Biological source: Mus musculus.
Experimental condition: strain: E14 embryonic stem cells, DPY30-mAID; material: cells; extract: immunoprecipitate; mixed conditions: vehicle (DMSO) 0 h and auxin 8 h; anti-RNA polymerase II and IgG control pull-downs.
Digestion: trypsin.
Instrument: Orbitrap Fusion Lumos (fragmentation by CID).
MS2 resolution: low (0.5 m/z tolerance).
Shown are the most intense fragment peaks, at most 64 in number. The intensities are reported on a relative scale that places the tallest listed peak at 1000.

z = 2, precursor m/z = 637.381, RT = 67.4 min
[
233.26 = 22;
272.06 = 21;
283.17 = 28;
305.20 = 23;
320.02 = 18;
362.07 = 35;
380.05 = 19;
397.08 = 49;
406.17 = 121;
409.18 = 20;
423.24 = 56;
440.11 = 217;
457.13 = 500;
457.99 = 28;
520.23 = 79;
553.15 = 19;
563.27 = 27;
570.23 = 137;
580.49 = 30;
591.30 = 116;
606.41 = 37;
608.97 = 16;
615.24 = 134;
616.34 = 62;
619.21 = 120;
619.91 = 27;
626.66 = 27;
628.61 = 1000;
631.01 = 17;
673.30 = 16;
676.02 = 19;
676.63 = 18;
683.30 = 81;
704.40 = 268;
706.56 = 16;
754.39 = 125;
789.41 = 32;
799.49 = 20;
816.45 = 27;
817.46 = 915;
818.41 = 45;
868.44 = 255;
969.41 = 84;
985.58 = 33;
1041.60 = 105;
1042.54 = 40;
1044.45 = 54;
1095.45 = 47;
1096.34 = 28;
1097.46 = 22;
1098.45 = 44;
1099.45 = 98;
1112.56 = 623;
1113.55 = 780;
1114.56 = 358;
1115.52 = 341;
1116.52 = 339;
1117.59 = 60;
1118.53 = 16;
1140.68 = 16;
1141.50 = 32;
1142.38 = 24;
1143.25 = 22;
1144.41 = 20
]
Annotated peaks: y4 = 457.13, y5 = 570.23, y6 = 683.30, y7 = 754.39, y8 = 868.44, b1 = 406.17, b2 = 520.23, b3 = 591.30, b4 = 704.40, b5 = 817.46, b7 = 985.58, b8 = 1099.45, y2-NH3 = 272.06, y4-NH3 = 440.11, a3 = 563.27, a5 = 789.41, precursor-H2O(2+) = 628.61, y4 isotope = 457.99, b5 isotope = 818.41
Leading candidate: [+304.2071]-TNALLPANR
Estimated confidence: near certain, 99%
Elemental formula: C49[13C]7H97N15[15N]2O16
Bond coverage: 7 of 8
From protein: RNA polymerase II-associated protein 3 (Rpap3, Q9D706)
Species: Mus musculus
Order taken from the database: P6-A7